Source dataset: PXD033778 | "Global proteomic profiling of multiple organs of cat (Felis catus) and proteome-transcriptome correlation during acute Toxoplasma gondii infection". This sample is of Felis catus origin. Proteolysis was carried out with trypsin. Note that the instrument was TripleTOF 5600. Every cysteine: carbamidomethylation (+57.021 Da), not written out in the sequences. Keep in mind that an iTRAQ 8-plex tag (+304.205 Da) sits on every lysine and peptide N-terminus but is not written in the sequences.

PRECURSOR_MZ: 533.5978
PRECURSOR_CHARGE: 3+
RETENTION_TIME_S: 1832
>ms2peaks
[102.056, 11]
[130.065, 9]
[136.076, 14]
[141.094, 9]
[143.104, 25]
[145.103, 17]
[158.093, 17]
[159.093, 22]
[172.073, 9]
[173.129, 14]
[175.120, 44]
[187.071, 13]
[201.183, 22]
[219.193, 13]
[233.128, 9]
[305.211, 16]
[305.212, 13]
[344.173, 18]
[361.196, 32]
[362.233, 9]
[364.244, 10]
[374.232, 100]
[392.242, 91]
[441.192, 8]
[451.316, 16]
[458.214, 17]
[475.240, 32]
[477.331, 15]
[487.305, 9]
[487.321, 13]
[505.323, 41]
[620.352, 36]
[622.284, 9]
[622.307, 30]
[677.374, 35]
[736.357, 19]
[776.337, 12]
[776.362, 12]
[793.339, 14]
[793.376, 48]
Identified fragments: 175.12: y1, 361.20: y2, 475.24: y3, 622.31: y4, 736.36: y5, 793.38: y6, 392.24: b1, 505.32: b2, 620.35: b3, 677.37: b4, 158.09: y1-NH3, 344.17: y2-NH3, 458.21: y3-NH3, 776.34: y6-NH3, 487.32: b2-H2O, 364.24: a1, 477.33: a2, 187.07: int GE, 102.06: E immonium, 159.09: W immonium, 305.21: cleaved tag
Best hit: SLDGEGNFNWR - 99%
Modified residues: only the fixed ones; Elemental formula: C63[13C]7H103N20[15N]O22; Calculated mass: 1597.7792 Da; Explained intensity: 63%; Cleavages seen: 10 of 10; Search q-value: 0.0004; Neutral mass: 1597.772 Da